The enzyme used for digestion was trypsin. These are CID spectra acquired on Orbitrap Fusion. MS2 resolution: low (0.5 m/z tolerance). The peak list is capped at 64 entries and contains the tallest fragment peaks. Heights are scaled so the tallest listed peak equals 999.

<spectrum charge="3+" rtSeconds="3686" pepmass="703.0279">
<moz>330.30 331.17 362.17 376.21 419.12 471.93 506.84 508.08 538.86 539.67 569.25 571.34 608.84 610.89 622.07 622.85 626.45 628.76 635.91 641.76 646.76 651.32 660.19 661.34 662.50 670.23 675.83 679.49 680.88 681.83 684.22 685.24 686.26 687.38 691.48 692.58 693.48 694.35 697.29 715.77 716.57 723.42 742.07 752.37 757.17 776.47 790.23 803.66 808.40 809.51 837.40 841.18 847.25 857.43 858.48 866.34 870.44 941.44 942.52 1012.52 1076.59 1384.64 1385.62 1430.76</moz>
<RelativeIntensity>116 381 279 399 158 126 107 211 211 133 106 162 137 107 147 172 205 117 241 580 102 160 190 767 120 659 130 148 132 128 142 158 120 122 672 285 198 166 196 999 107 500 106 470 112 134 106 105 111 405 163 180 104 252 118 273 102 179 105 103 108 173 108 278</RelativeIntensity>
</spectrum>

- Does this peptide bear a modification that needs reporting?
  Yes, record a TMT 6/10/11-plex tag on K17.

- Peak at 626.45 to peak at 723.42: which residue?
  Between the peaks lies a gap of 96.97, matching proline (P), for which the residue mass is 97.05.

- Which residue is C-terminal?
  That is lysine (K).

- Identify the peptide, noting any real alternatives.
  * HLATGNYLAAEENPSYK[TMT6plex] (prob. 99%)

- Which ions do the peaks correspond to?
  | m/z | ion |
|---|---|
| 362.17 | y4²⁺ |
| 376.21 | y1 |
| 506.84 | b10²⁺ |
| 571.34 | b11²⁺ |
| 626.45 | y3 |
| 635.91 | b12²⁺ |
| 675.83 | y10²⁺ |
| 697.29 | parent-H2O³⁺ |
| 723.42 | y4 |
| 837.40 | y5 |
| 857.43 | b16-H2O²⁺ |
| 866.34 | b16²⁺ |
| 870.44 | b8 |
| 941.44 | b9 |
| 942.52 | b9 13C |
| 1012.52 | b10 |
| 1384.64 | b13 |
| 1385.62 | b13 13C |